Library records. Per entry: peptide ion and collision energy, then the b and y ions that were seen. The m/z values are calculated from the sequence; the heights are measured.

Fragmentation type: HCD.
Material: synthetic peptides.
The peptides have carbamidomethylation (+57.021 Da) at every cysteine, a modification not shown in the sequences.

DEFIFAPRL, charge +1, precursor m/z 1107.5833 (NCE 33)
```
245.077/3635 = b2
288.203/114 = y2
385.256/3635 = y3
392.145/10000 = b3
456.293/1591 = y4
505.229/5229 = b4
603.361/1023 = y5
652.298/1591 = b5
716.445/568 = y6
723.335/909 = b6
863.514/4658 = y7
976.489/1023 = b8
992.556/8750 = y8
```

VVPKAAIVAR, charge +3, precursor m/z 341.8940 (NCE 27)
```
173.116/100 = y3 2+
175.119/800 = y1
199.144/1300 = b2
246.156/800 = y2
340.229/100 = b7 2+
345.224/1600 = y3
364.742/2200 = y7 2+
413.269/5098 = y8 2+
458.309/1100 = y4
462.803/300 = y9 2+
529.346/2600 = y5
566.366/300 = b6
600.383/10000 = y6
728.478/2300 = y7
825.531/100 = y8
```

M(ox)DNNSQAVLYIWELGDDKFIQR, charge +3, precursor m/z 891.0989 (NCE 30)
```
175.119/3000 = y1
263.070/4600 = b2
303.178/1200 = y2
377.113/2300 = b3
416.262/1100 = y3
489.754/1200 = y8 2+
491.155/1000 = b4
546.296/3201 = y9 2+
563.330/2200 = y4
578.188/1300 = b5
610.817/800 = y10 2+
691.425/4099 = y5
703.857/4399 = y11 2+
760.399/1300 = y12 2+
806.452/3301 = y6
841.930/3999 = y13 2+
898.473/4600 = y14 2+
921.479/2000 = y7
948.007/2500 = y15 2+
978.500/10000 = y8
983.525/7202 = y16 2+
989.436/1000 = b9
1047.555/3000 = y17 2+
1091.071/800 = y18 2+
1091.584/9702 = y9
1148.092/1100 = y19 2+
1220.627/5098 = y10
1406.706/8198 = y11
1519.790/3401 = y12
```

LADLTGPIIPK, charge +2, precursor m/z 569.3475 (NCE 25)
```
147.113/400 = y1
185.128/5498 = b2
244.166/10000 = y2
300.155/7598 = b3
357.250/1000 = y3
363.231/100 = y7 2+
413.239/1700 = b4
419.773/100 = y8 2+
477.287/200 = y9 2+
512.805/200 = y10 2+
514.287/1600 = b5
567.386/1300 = y5
571.309/400 = b6
624.408/5601 = y6
725.456/6899 = y7
781.445/800 = b8
838.540/1400 = y8
894.529/1600 = b9
953.567/5200 = y9
1024.604/1100 = y10
```

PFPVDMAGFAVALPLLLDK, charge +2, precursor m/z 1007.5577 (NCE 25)
```
245.128/2200 = b2
262.140/300 = y2
342.181/500 = b3
375.224/500 = y3
441.250/1100 = b4
488.308/300 = y4
556.277/1200 = b5
687.317/500 = b6
698.445/4399 = y6
758.354/1000 = b7
811.529/1300 = y7
882.566/3000 = y8
885.497/10000 = y17 2+
959.031/1899 = y18 2+
962.444/400 = b9
981.634/2300 = y9
1033.481/1100 = b10
1052.671/2900 = y10
1132.550/400 = b11
1199.740/1600 = y11
1203.587/600 = b12
1256.761/4600 = y12
1316.671/1300 = b13
1327.798/2400 = y13
1458.839/1300 = y14
1573.866/1400 = y15
1769.987/1300 = y17
```

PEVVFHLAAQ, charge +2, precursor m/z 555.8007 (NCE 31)
```
147.076/6099 = y1
218.114/4600 = y2
227.103/10000 = b2
289.151/900 = y3
326.171/4199 = b3
355.187/5698 = b6 2+
393.219/500 = y7 2+
402.235/1100 = y4
411.729/4600 = b7 2+
425.239/1400 = b4
447.248/5098 = b8 2+
482.766/2700 = b9 2+
539.294/1801 = y5
572.308/1200 = b5
686.362/2000 = y6
709.367/2800 = b6
785.430/2200 = y7
822.451/1500 = b7
884.499/3799 = y8
893.488/2200 = b8
964.525/2000 = b9
1013.541/2000 = y9
```

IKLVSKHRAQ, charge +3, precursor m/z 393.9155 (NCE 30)
```
147.076/8501 = y1
218.114/800 = y2
242.186/1100 = b2
256.140/1500 = y4 2+
320.188/600 = y5 2+
355.270/400 = b3
363.704/3601 = y6 2+
374.215/1500 = y3
413.238/4099 = y7 2+
469.780/10000 = y8 2+
511.274/5498 = y4
533.828/8599 = y9 2+
639.369/1200 = y5
726.401/6299 = y6
825.469/2700 = y7
938.553/900 = y8
```

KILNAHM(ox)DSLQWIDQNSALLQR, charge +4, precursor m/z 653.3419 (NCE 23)
```
175.119/870 = y1
265.176/290 = y4 2+
303.178/1305 = y2
344.211/145 = y6 2+
401.233/290 = y7 2+
416.262/2610 = y3
465.262/435 = y8 2+
470.239/145 = b8 2+
485.247/870 = b12 3+
513.755/435 = b9 2+
522.775/724 = y9 2+
522.941/580 = b13 3+
529.346/3479 = y4
561.284/724 = b14 3+
570.298/1014 = b10 2+
579.317/724 = y10 2+
600.383/3623 = y5
603.970/145 = b15 3+
634.327/10000 = b11 2+
641.984/1014 = b16 3+
670.995/2898 = b17 3+
672.357/290 = y11 2+
687.415/3333 = y6
727.366/8550 = b12 2+
783.909/2754 = b13 2+
801.458/2610 = y7
841.422/2319 = b14 2+
905.451/1014 = b15 2+
929.516/724 = y8
962.473/580 = b16 2+
1041.507/435 = b18 2+
1044.543/2319 = y9
1098.049/290 = b19 2+
1267.646/145 = b11
```

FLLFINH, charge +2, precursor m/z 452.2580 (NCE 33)
```
156.077/8999 = y1
261.160/10000 = b2
270.120/9199 = y2
374.244/1500 = b3
383.204/4199 = y3
530.272/3799 = y4
643.356/5000 = y5
756.440/700 = y6
```

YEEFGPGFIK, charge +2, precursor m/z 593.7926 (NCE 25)
```
147.113/1000 = y1
260.197/1000 = y2
281.173/100 = y5 2+
293.113/10000 = b2
309.684/200 = y6 2+
383.218/200 = y7 2+
407.265/200 = y3
422.156/3101 = b3
447.740/200 = y8 2+
464.287/200 = y4
512.261/200 = y9 2+
561.340/1500 = y5
569.224/500 = b4
618.361/4199 = y6
626.246/200 = b5
765.429/3601 = y7
894.472/7002 = y8
927.388/200 = b8
1023.515/1300 = y9
1040.472/100 = b9
```

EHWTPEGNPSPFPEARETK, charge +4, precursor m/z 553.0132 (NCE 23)
```
245.133/300 = y6 3+
248.160/400 = y2
267.109/500 = b2
302.674/500 = y5 2+
358.857/400 = y9 3+
390.669/400 = b6 2+
415.722/600 = y7 2+
419.180/400 = b7 2+
420.219/6899 = y11 3+
453.188/500 = b3
458.233/400 = y12 3+
476.201/1801 = b8 2+
489.256/200 = y8 2+
524.728/300 = b9 2+
537.783/9502 = y9 2+
552.606/2000 = y15 3+
554.236/2100 = b4
568.244/700 = b10 2+
581.299/1600 = y10 2+
586.288/400 = y16 3+
629.825/10000 = y11 2+
651.289/200 = b5
686.846/400 = y12 2+
715.357/1100 = y13 2+
779.878/200 = y14 2+
780.331/1100 = b6
828.405/100 = y15 2+
830.437/800 = y7
837.353/1000 = b7
951.396/2200 = b8
```

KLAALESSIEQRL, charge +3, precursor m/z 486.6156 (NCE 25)
```
132.102/500 = y1
273.156/400 = y4 2+
288.203/500 = y2
313.223/200 = b3
313.697/800 = b6 2+
329.698/1801 = y5 2+
357.213/400 = b7 2+
373.214/500 = y6 2+
384.261/800 = b4
400.729/200 = b8 2+
416.262/3101 = y3
416.730/700 = y7 2+
497.345/2300 = b5
521.793/100 = b10 2+
545.304/10000 = y4
626.387/2000 = b6
658.388/2700 = y5
663.872/500 = b12 2+
713.419/1100 = b7
745.420/1200 = y6
800.451/2900 = b8
832.452/1100 = y7
913.535/500 = b9
```